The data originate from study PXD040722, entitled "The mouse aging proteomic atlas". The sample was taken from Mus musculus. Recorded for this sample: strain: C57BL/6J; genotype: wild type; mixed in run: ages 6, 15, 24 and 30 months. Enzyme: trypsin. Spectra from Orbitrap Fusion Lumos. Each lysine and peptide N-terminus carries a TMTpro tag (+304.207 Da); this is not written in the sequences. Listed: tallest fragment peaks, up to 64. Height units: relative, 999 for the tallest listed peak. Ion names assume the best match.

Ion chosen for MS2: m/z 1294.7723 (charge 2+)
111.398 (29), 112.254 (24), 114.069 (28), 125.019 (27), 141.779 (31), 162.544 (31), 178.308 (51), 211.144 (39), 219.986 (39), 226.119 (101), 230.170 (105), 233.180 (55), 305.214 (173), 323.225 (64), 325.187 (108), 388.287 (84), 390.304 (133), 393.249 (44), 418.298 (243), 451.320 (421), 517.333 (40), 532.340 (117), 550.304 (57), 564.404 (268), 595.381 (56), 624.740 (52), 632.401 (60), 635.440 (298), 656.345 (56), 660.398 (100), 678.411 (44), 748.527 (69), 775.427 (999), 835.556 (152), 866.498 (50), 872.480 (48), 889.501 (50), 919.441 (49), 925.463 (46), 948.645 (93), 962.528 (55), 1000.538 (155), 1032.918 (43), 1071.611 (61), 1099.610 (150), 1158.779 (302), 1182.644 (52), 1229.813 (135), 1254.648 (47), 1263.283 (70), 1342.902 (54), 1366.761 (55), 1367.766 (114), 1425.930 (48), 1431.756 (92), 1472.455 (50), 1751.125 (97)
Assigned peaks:
y1 451.320
y2 564.404
y3 635.440
y4 748.527
y5 835.556
y6 948.645
y8 1158.779
y9 1229.813
y10 1342.902
b1 418.298
b2 532.340
b3 660.398
b4 775.427
b5 872.480
b6 1000.538
b7 1099.610
y11-CH4SO 1425.930
b8-CH4SO 1182.644
b10-CH4SO 1366.761
a1 390.304
a3 632.401
a7 1071.611
internal PL 211.144
internal PQ 226.119
internal PQV 325.187
internal PLISIA 595.381
internal PQVM[Oxidation]LA 656.345
whole tag 305.214
Candidate peptides: {"INQDPQVM[Oxidation]LAPLISIALK": 0.99}
Modifications: oxidation on M8; Molecular formula: C105[13C]14H204N24[15N]4O32S; Precursor error: +1.2 ppm; Backbone bonds with an ion: 16 of 17; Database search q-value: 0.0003